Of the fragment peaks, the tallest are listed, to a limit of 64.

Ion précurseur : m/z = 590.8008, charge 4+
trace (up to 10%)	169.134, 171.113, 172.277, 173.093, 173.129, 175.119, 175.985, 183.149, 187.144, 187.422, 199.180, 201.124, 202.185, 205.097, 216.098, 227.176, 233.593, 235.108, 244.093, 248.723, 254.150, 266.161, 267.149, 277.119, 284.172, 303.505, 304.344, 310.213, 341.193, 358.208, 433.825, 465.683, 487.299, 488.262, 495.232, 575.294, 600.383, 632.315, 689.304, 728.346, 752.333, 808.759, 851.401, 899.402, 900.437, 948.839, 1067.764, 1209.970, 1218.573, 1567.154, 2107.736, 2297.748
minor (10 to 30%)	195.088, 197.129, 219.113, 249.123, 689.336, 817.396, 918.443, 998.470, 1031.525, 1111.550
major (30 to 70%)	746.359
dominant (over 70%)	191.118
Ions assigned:
171.113 internal LG
173.093 internal TA
191.118 a2
195.088 internal GH
199.180 internal IL-28
205.097 internal FG
216.098 internal EN-28
219.113 b2
227.176 internal IL
235.108 internal SF
244.093 internal EN
249.123 internal FE-28
266.161 y2-18
277.119 internal FE
284.172 y2
341.193 y3
488.262 y4
575.294 y5
632.315 y6
689.336 y7
728.346 y8-18
746.359 y8
817.396 y9
899.402 b8-17
900.437 y10-18
918.443 y10
1031.525 y11
Peptide: AFFENLGHSNVILTAGGGSFGHK
How sure: high, 99%
Formula: C107H158N30O31
Cleavages seen: 11 of 22
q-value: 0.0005
Source protein: ribulose-bisphosphate carboxylase (rbcL, A0A1Q9DR79)
Neutral mass: 2359.174 Da
Specificity: one end was not made by the enzyme
Order not fixed by the main ion series: A1-F2, F3-I12, H22-K23

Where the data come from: enzyme=trypsin. Mass spectrometer: Q Exactive.